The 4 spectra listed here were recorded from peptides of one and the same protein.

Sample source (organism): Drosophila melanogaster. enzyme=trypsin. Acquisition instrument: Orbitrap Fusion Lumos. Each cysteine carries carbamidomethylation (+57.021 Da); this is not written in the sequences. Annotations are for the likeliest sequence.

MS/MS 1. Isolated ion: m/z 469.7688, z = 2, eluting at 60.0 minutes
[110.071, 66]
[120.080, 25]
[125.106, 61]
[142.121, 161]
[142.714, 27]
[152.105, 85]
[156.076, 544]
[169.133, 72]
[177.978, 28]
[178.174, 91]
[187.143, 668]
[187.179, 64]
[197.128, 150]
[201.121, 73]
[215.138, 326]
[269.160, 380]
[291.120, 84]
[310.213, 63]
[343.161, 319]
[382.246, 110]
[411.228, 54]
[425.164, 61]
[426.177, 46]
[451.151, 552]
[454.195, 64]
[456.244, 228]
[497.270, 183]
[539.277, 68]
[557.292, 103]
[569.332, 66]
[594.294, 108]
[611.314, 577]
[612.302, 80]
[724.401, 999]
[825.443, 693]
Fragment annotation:
156.08 y1 +H
269.16 y2 +L
382.25 y3 +L
497.27 y4 +D
611.31 y5 +N
724.40 y6 +L
825.44 y7 +T
215.14 b2 +LT
557.29 b5 +LND
197.13 b2-18
310.21 b3-18
539.28 b5-18
187.14 a2
343.16 int(LND)
456.24 int(LNDL)
110.07 Imm-H
Candidates, best first: {"LTLNDLLH": 0.99}

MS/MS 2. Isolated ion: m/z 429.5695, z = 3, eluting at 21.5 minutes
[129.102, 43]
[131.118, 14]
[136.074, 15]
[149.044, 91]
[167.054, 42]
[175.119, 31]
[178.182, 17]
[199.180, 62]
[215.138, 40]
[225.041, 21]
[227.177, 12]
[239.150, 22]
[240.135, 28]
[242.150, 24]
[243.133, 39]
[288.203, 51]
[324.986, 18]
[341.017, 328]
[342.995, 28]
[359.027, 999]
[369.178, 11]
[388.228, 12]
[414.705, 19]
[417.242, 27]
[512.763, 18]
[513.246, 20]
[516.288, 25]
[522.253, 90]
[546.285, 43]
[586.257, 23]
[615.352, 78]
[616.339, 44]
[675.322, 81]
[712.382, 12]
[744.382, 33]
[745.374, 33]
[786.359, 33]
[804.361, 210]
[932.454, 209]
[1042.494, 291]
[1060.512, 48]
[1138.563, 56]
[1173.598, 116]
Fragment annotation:
175.12 y1 +R
288.20 y2 +L
417.24 y3 +Q[Deamidated]
546.29 y4 +E
675.32 y5 +E
804.36 y6 +E
932.45 y7 +K
1060.51 y8 +Q
1173.60 y9 +L
227.18 b2 +IL
786.36 y6-18
1042.49 y8-18
522.25 y8-17(2+)
199.18 a2
Candidates, best first: {"ILQKEEEQ[Deamidated]LR": 0.99}

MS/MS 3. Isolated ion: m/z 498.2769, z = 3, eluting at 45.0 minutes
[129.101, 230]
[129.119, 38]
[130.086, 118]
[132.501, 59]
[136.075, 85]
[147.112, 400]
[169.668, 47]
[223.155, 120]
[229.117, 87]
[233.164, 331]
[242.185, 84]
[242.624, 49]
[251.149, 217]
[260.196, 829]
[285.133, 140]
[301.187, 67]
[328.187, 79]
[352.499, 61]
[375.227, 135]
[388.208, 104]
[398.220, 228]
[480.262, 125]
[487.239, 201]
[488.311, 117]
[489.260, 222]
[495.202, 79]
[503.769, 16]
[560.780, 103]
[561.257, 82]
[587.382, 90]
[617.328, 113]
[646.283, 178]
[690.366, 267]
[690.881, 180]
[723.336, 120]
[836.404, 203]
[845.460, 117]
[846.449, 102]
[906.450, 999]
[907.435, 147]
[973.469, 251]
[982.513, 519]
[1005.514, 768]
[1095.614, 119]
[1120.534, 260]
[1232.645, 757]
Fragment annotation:
147.11 y1 +K
260.20 y2 +I
375.23 y3 +D
488.31 y4 +I
587.38 y5 +V
845.46 y7 +EE
982.51 y8 +H
1095.61 y9 +L
1232.65 y10 +H
690.37 y11(2+) +F
398.22 b3 +LFH
906.45 b7
1005.51 b8 +V
617.33 b10(2+) +ID
129.10 y1-18
130.09 y1-17
242.19 y2-18
233.16 a2
223.16 int(HL-28)
229.12 int(EV)
251.15 int(HL)
285.13 int(FH)
328.19 int(VID)
388.21 int(HLH)
Candidates, best first: {"LFHLHEEVIDIK": 0.99}

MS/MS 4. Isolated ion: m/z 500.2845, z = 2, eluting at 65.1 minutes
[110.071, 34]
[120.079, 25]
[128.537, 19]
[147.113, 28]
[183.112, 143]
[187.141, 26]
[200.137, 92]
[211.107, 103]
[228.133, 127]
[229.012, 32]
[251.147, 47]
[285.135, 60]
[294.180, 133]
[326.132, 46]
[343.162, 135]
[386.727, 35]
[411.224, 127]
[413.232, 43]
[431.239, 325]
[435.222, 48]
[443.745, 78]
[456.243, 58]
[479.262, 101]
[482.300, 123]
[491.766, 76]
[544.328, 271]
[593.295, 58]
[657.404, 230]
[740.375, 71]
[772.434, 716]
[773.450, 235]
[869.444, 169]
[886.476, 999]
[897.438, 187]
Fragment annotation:
147.11 y1 +K
294.18 y2 +F
431.24 y3 +H
544.33 y4 +L
657.40 y5 +L
772.43 y6 +D
386.73 y6(2+)
886.48 y7 +N
443.75 y7(2+)
228.13 b2 +LN
343.16 b3 +D
456.24 b4 +L
413.23 y3-18
869.44 y7-17
435.22 y7-17(2+)
211.11 b2-17
326.13 b3-17
200.14 a2
491.77 precursor-17(2+)
251.15 int(LH)
285.14 int(HF)
479.26 int(DLLH)
110.07 Imm-H
120.08 Imm-F
Candidates, best first: {"LNDLLHFK": 0.99}

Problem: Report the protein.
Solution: Regulatory protein zeste (z, P09956).

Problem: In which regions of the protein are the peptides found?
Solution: LFHLHEEVIDIK (67-78), LTLNDLLH (277-284), LNDLLHFK (279-286), ILQKEEEQLR (561-570).

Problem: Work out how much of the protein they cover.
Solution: 32 of the 575 residues, or 6%.